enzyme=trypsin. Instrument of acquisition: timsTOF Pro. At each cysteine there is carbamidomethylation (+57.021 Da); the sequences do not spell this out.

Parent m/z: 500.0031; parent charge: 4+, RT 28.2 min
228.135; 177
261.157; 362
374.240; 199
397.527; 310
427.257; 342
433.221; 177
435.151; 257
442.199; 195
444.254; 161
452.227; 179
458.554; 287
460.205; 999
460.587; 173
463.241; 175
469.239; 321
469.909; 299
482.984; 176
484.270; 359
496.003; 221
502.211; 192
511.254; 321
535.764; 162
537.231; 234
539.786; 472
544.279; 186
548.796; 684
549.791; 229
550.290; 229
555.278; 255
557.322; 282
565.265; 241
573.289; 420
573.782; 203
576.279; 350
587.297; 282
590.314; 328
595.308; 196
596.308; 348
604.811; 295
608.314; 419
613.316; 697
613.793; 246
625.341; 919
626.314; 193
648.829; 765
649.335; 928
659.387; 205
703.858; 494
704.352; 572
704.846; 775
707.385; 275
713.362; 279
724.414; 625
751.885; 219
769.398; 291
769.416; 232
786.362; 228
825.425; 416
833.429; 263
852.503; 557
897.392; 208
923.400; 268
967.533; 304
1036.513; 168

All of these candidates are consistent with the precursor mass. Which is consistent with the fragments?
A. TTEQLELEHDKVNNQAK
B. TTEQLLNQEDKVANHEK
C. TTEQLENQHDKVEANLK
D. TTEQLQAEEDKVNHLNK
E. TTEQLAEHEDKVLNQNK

The peptide is TTEQLQAEEDKVNHLNK (D). Totals of matched b and y ions: 4 for A, 4 for B, 5 for C, 14 for D and 5 for E.

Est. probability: 99%
Fragment annotation: 228.135 [internal LN]; 261.157 [y2]; 374.240 [y3]; 442.199 [b4-H2O]; 460.205 [b4]; 484.270 [y8 2+]; 502.211 [internal EEDK]; 539.786 [y9-H2O 2+]; 548.796 [y9 2+]; 555.278 [b5-H2O]; 573.289 [b5]; 608.314 [y5-NH3]; 613.316 [y10 2+]; 625.341 [y5]; 648.829 [y11 2+]; 649.335 [y11 2+ iso1]; 703.858 [y12-H2O 2+]; 704.352 [y12-NH3 2+]; 707.385 [y6-NH3]; 724.414 [y6]; 769.398 [y13 2+]; 833.429 [y14 2+]; 852.503 [y7]; 967.533 [y8]